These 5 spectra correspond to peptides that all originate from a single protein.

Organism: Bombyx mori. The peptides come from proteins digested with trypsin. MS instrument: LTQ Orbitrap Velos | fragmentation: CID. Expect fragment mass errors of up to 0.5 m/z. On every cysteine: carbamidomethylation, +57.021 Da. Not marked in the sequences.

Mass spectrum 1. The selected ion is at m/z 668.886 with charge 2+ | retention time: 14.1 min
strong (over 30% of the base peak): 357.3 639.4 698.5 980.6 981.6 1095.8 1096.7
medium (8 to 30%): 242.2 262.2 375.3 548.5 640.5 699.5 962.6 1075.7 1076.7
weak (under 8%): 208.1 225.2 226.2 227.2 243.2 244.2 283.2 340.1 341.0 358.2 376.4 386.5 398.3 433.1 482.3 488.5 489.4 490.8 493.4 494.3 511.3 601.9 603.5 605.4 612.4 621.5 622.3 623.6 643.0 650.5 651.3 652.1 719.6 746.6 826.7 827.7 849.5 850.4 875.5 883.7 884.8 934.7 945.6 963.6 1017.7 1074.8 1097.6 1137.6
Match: IQDPGQPLLISR
Assignment confidence: 0.99
Also possible: -
Matched peaks: y9 980.6, y10 1095.8, y6 698.5, b6 639.4, y9 isotope 981.6, b3 357.3, y10 isotope 1096.7, y6 isotope 699.5, b10 1075.7, y3 375.3, b2 242.2, b9 962.6, y2 262.2, b10 isotope 1076.7, b6 isotope 640.5, y10²⁺ 548.5, y4 488.5, y2-H2O 244.2, b8 849.5, y9²⁺ 490.8, b2-NH3 225.2, y8 883.7, y11²⁺ 612.4, y3 isotope 376.4, b3-NH3 340.1, y7 826.7, b5 511.3, b6-NH3 622.3, y8 isotope 884.8, b5-H2O 493.4, y7 isotope 827.7, y4 isotope 489.4

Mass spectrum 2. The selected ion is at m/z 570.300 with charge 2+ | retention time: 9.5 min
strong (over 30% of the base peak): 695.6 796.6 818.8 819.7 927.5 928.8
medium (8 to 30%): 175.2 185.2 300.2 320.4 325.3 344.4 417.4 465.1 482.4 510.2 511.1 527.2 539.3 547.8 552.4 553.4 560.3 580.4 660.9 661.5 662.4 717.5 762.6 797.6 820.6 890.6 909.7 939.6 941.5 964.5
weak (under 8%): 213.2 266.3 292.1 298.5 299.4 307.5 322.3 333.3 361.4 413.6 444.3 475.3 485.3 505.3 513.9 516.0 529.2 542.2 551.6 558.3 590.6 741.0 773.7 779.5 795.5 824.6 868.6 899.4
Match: IVMTDYNKR
Assignment confidence: 0.99
Also possible: -
Matched peaks: y7 927.5, y6 796.6, y5 695.6, y6 isotope 797.6, b3 344.4, a2 185.2, y3 417.4, y1 175.2, y7-H2O 909.7, y4 580.4, b5 560.3, b2 213.2, y6-NH3 779.5, y8²⁺ 513.9

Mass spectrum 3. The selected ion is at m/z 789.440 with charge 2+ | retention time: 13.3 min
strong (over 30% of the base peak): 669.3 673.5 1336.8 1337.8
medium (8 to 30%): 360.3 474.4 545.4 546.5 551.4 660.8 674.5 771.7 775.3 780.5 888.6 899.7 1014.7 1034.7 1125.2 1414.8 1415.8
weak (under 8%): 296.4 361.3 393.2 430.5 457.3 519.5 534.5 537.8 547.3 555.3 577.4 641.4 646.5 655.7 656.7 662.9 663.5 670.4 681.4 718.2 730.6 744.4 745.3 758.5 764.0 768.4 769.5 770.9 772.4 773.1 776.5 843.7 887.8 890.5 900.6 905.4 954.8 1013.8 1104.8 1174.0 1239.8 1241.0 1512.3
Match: QLPPENIIQANNVK
Assignment confidence: 0.99
Also possible: -
Matched peaks: y12²⁺ 669.3, y12 1336.8, y12 isotope 1337.8, y6 673.5, y5 545.4, b8-NH3 888.6, b13-NH3 1414.8, y4 474.4, y6 isotope 674.5, y3 360.3, precursor-H2O²⁺ 780.5, b13-NH3 isotope 1415.8, y5 isotope 546.5, y8 899.7, y11 1239.8, b10 1104.8, y9 1013.8, y7-NH3 769.5, b8-H2O 887.8, y11 isotope 1241.0, y4-NH3 457.3

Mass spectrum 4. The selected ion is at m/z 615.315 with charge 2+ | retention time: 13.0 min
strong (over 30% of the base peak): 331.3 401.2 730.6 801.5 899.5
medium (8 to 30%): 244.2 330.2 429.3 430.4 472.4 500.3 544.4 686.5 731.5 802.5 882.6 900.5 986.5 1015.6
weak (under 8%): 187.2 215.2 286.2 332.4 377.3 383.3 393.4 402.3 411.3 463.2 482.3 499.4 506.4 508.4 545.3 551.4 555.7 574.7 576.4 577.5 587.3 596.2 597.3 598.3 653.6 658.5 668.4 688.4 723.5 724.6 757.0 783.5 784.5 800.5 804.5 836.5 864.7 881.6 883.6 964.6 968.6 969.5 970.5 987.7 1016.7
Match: VDDVAWNVSPK
Assignment confidence: 0.99
Also possible: -
Matched peaks: y7 801.5, y6 730.6, y3 331.3, b8 899.5, y7²⁺ 401.2, b5 500.3, b3 330.2, y8 900.5, y7 isotope 802.5, b4 429.3, y6 isotope 731.5, y9 1015.6, y5 544.4, b6 686.5, y8-H2O 882.6, y2 244.2, b9 986.5, a5 472.4, b9-NH3 969.5, b7 800.5, y9 isotope 1016.7, b2 215.2, b4-H2O 411.3, y5 isotope 545.3, b5-H2O 482.3, b8-H2O 881.6, b6-H2O 668.4, y7-NH3 784.5, a2 187.2, b9-NH3 isotope 970.5, y9²⁺ 508.4

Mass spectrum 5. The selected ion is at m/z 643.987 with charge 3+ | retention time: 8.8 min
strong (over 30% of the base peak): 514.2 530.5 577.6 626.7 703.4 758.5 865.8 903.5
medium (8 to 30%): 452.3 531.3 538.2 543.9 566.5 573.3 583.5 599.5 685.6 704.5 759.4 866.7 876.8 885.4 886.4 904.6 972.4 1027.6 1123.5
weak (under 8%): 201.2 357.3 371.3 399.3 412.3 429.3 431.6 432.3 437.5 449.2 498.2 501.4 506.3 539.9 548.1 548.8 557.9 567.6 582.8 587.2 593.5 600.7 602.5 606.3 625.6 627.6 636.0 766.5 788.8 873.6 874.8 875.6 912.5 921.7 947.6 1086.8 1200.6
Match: VTPTTHEHPGDIDVQQR
Assignment confidence: 0.99
Also possible: -
Matched peaks: y15³⁺ 577.6, y15²⁺ 865.8, y6 758.5, b8 903.5, y4 530.5, y9²⁺ 514.2, b8-H2O 885.4, y6 isotope 759.4, b8 isotope 904.6, y9 1027.6, b8-H2O isotope 886.4, b8²⁺ 452.3, y7 873.6, y7²⁺ 437.5, b4 399.3, b2 201.2, y8-H2O 912.5, y7 isotope 874.8

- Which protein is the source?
  Piwi-like protein Siwi (Siwi, A8D8P8).

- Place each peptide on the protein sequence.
  VTPTTHEHPGDIDVQQR (78-94), IVMTDYNKR (345-353), VDDVAWNVSPK (357-367), IQDPGQPLLISR (391-402), QLPPENIIQANNVK (492-505).

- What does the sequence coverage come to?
  Coverage 7% (63/899 residues).